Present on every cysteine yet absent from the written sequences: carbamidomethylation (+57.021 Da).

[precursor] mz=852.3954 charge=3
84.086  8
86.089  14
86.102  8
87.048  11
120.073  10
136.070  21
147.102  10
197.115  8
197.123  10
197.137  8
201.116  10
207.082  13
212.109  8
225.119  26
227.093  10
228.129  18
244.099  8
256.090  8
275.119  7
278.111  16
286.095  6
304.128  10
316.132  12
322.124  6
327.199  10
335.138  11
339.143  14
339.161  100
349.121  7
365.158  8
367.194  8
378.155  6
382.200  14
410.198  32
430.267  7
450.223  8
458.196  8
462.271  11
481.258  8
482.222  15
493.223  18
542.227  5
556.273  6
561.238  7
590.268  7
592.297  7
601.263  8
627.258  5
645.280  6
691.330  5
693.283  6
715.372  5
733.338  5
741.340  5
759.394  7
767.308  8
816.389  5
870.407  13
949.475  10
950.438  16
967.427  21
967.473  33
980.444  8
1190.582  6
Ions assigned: {"197.12": "a2", "225.12": "b2", "327.20": "GGIV internal", "339.16": "b3", "367.19": "y3", "410.20": "b4", "601.26": "y10-NH3++", "967.43": "y8"}
Match: (-17.03)-QLNAY(+79.97)GGIVVTASHNPPEYNGYK
Match probability: 25%
Other possibilities: (-17.03)-QLNAYGGIVVTAS(+79.97)HNPPEYNGYK - 20%; (-17.03)-QLNAYGGIVVT(+79.97)ASHNPPEYNGYK - 10%
Measured neutral mass: 2554.164 Da

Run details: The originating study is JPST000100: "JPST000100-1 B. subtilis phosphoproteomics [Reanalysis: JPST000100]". The sample derives from Bacillus subtilis. The sample: extract: phosphopeptide enrichment. The proteins had been digested by trypsin. Instrument | TripleTOF 5600.